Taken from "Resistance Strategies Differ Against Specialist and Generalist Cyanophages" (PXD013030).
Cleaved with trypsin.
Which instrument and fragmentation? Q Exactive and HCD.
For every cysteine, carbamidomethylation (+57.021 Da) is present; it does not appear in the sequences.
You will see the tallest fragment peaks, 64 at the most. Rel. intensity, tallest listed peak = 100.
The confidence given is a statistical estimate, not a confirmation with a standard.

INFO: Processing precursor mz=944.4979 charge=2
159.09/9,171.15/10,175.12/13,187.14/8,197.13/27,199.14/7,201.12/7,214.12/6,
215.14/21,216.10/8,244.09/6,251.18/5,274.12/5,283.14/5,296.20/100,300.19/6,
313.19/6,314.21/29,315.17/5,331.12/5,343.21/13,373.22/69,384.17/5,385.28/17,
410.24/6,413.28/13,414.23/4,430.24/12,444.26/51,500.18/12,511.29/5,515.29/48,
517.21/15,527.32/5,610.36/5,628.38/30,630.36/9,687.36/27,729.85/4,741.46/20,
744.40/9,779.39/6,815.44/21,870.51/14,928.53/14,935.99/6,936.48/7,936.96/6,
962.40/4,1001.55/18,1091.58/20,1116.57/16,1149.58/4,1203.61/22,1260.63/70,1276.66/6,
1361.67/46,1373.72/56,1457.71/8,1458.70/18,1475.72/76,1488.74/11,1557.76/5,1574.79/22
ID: LTVVNTGSDMELLAAPTR (prob. 0.99)
Mods: none
Calculated monoisotopic mass: 1886.9772 Da
Precursor mass error: +2.2 ppm
Explained intensity: 71%
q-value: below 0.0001
Observed mass: 1886.981 Da
Residues whose order the peaks leave open: L1-T2, T6-G7, P16-T17
Assigned peaks: 171.15: internal VV-CO; 175.12: y1; 187.14: a2; 197.13: b2-H2O; 199.14: internal VV; 201.12: internal TV; 214.12: internal VN; 215.14: b2; 216.10: internal NT; 296.20: b3-H2O; 300.19: internal TVV; 313.19: internal VVN; 314.21: b3; 315.17: internal VNT; 373.22: y3; 385.28: a4; 413.28: b4; 414.23: internal TVVN; 444.26: y4; 515.29: y5; 527.32: b5; 610.36: b6-H2O; 729.85: y14-NH3^2; 741.46: y7; 779.39: y15-NH3^2; 870.51: y8; 935.99: parent-NH3^2; 1001.55: y9; 1116.57: y10; 1203.61: y11; 1260.63: b12; 1361.67: y13; 1457.71: y14-H2O; 1458.70: y14-NH3; 1475.72: y14; 1557.76: y15-NH3; 1574.79: y15
Likely interfering peptide: WSQDPGQYIANSLSPAR, 2+, precursor 945.46. Ions: 274.12: b2; 343.21: y3; 430.24: y4; 517.21: b4; 630.36: y6; 744.40: y7; 815.44: y8; 928.53: y9; 962.40: b8; 1091.58: y10; 1276.66: y12; 1373.72: y13; 1488.74: y14